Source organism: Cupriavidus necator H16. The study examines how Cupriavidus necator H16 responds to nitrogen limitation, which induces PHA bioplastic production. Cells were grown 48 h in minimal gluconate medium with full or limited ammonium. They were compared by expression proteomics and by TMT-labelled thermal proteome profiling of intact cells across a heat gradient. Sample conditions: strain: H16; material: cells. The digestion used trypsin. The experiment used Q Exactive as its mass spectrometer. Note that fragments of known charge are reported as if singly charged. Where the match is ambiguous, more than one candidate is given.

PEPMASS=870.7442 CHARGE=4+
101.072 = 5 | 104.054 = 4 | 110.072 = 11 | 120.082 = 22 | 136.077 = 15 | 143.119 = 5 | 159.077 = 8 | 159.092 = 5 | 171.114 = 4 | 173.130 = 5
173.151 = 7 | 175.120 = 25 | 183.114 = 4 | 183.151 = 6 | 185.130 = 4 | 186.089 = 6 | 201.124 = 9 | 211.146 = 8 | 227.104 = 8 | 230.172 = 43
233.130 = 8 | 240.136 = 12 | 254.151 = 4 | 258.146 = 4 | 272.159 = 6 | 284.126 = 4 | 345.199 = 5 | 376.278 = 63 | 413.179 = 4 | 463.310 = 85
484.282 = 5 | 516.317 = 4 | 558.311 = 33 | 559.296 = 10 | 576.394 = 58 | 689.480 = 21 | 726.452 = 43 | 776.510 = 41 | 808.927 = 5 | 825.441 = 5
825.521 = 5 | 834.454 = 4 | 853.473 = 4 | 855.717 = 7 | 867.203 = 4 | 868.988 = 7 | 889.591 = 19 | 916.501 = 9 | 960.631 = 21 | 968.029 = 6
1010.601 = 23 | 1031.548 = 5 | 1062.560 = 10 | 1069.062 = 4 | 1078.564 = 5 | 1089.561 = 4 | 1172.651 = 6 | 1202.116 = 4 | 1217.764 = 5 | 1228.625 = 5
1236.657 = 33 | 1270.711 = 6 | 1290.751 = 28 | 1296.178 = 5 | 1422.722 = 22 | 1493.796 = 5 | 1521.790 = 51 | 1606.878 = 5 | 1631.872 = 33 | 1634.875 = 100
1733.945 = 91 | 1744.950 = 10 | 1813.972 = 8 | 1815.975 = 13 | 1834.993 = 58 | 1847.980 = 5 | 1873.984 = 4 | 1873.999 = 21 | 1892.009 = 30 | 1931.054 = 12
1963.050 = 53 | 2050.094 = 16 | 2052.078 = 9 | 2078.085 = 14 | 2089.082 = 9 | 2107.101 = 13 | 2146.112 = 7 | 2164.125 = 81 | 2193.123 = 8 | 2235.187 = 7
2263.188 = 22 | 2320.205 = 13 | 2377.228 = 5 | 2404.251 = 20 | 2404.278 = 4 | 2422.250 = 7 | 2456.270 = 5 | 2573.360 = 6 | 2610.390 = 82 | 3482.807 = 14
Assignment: (+229.16)-GGVDGPVRPGDGEVLVTGASGGVGTVAISLLSK(+229.16)
Confidence: high
Molecular formula: C146[13C]8H261N39[15N]2O49; Mass error: +2.2 ppm; Backbone bonds with an ion: 22 of 32; From protein: Alcohol dehydrogenase (H16_A3330, Q0K6H2); Residues: 144-176; Protein's organism: Cupriavidus necator; Residues the ladder does not order: G1-D4, G5-R8, P9-D11, G12-E13, T25-V26
Marked peaks:
* 143.119 = internal-VA-CO
* 159.077 = internal-TG
* 171.114 = internal-VA
* 173.130 = internal-VT-CO
* 183.114 = internal-VT-H2O
* 185.130 = internal-AI
* 201.124 = internal-VT
* 230.172 = intact tag
* 240.136 = internal-VTG-H2O
* 254.151 = internal-GPV
* 258.146 = internal-VTG
* 272.159 = internal-TVA
* 376.278 = y1
* 463.310 = y2
* 484.282 = b8++
* 558.311 = b4
* 576.394 = y3
* 689.480 = y4
* 776.510 = y5
* 808.927 = b15-H2O++
* 889.591 = y6
* 960.631 = y7
* 1217.764 = y10
* 1236.657 = b11
* 1296.178 = b27++
* 1422.722 = b13
* 1493.796 = a14
* 1521.790 = b14
* 1606.878 = a15
* 1634.875 = b15
* 1733.945 = b16
* 1834.993 = b17
* 1873.999 = b18-H2O
* 1892.009 = b18
* 1963.050 = b19
* 2050.094 = b20
* 2089.082 = b21-H2O
* 2107.101 = b21
* 2146.112 = b22-H2O
* 2164.125 = b22
* 2235.187 = a23
* 2263.188 = b23
* 2320.205 = b24
* 2404.251 = b25-NH3
* 2573.360 = b27-H2O